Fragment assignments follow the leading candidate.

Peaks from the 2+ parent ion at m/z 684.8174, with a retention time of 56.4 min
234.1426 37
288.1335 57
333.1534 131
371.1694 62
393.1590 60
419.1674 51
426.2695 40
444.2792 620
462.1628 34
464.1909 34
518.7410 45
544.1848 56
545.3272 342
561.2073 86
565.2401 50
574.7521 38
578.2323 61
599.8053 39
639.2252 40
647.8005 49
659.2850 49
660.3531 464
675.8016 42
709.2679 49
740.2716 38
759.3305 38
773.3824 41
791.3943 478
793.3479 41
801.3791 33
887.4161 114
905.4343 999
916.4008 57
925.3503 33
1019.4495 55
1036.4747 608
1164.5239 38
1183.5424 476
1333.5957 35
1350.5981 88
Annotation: [(234.1426, "y2 +SK"), (444.2792, "y4 +PL"), (545.3272, "y5 +T"), (660.3531, "y6 +D"), (791.3943, "y7 +M"), (905.4343, "y8 +N"), (1036.4747, "y9 +M"), (518.7410, "y9^2"), (1183.5424, "y10 +F"), (333.1534, "b3 +GQF"), (464.1909, "b4 +M"), (578.2323, "b5 +N"), (925.3503, "b8 +MDT"), (426.2695, "y4-H2O"), (773.3824, "y7-H2O"), (887.4161, "y8-H2O"), (1019.4495, "y9-NH3"), (561.2073, "b5-NH3"), (393.1590, "int. FMN"), (462.1628, "int. NMDT")]
Peptide matches:
1. GQFMNMDTPLSK (prob. 0.99)
Modifications: none
Formula: C58H93N15O19S2
Error: -0.8 ppm
Matched intensity: 83%
Observed mass: 1367.620 Da

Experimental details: Digested with trypsin. Mass spectrometer used: timsTOF Pro.